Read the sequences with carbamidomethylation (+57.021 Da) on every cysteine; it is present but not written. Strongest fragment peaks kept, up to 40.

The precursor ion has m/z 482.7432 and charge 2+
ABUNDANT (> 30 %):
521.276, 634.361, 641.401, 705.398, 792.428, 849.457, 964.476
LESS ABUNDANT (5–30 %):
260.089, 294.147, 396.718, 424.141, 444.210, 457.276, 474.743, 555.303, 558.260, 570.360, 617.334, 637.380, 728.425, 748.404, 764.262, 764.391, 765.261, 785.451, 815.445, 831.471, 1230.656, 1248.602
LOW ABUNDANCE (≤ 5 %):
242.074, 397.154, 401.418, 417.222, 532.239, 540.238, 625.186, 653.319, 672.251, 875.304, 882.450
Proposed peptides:
* N[Deamidated]GSALNLM[Oxidation]K | almost certain
Modified residues: deamidation on N1 and oxidation on M8
Formula: C39H69N11O15S
Monoisotopic mass: 963.4695 Da
Cleavages seen: 7 of 8
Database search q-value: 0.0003
Measured neutral mass: 963.472 Da
Interpreted peaks: 294.15: y2; 521.28: y4; 634.36: y5; 705.40: y6; 792.43: y7; 396.72: y7(2+); 849.46: y8; 260.09: b3; 444.21: b5; 558.26: b6; 457.28: y4-CH4SO; 570.36: y5-CH4SO; 617.33: y5-NH3; 641.40: y6-CH4SO; 785.45: y8-CH4SO; 242.07: b3-H2O; 540.24: b6-H2O; 653.32: b7-H2O; 964.48: precursor

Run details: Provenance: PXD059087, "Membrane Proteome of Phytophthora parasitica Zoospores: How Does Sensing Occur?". Source organism: Phytophthora nicotianae. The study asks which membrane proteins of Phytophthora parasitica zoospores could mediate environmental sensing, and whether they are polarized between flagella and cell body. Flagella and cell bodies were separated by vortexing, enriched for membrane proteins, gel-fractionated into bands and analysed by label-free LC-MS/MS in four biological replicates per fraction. Sample details: material: zoospore cell body membrane fraction; time: zoospore stage; medium: V8 liquid medium, then 2% water agar for 7 days, zoospores released in water; extract: membrane-enriched (Mem-PER), SDS-PAGE gel band in-gel tryptic digest. The proteins underwent trypsin digestion. Instrument used: timsTOF Pro.